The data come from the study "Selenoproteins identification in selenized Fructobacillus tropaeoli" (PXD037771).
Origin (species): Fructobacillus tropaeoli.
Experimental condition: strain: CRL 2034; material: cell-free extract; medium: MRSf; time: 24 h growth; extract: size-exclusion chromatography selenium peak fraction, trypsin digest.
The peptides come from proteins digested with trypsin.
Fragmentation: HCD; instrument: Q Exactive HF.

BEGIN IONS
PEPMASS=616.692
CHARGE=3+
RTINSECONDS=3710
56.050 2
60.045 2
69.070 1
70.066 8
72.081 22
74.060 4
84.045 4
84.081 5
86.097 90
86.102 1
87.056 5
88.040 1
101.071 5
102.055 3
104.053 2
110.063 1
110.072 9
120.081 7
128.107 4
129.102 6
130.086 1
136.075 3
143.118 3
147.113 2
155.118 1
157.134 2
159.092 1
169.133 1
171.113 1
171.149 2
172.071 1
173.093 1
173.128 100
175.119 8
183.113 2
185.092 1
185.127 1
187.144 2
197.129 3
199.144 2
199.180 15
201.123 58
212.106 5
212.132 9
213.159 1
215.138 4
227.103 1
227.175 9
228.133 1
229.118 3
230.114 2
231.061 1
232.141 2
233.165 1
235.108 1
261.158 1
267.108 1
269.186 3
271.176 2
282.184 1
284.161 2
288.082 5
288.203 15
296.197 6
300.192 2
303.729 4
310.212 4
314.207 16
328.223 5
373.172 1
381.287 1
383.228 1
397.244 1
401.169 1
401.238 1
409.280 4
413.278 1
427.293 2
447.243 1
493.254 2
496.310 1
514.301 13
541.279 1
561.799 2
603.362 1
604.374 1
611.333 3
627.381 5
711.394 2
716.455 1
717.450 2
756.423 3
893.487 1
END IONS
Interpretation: SILLTVVTQHELPELR (confidence 0.99)
Formula: C83H142N22O25
Precursor neutral mass: 1847.054 Da
Stretches of unproven order: S1-I2, T5-V6, T8-Q9, P13-E14
Interpreted peaks:
mz,ion
60.05,a1
70.07,imm P
72.08,imm V
74.06,imm T
84.05,imm E-18
86.10,imm L/I
101.07,imm Q
102.06,imm E
110.07,imm H
171.15,int. VV-28
173.13,a2
175.12,y1
183.11,b2-18
187.14,int. LT-28
197.13,int. LT-18
199.14,int. VV
199.18,int. IL-28
201.12,b2
215.14,int. LT
227.10,int. PE
227.18,int. IL
230.11,int. TQ
267.11,int. HE
271.18,y2-17
288.20,y2
296.20,b3-18
300.19,int. TVV
310.21,int. LLT-18
314.21,b3
328.22,int. LLT
401.24,int. TVVT
409.28,b4-18
413.28,int. LTVV
427.29,b4
447.24,y7^2
514.30,y4
561.80,y9^2
611.33,y10^2
627.38,y5
711.39,y12^2
756.42,y6
893.49,y7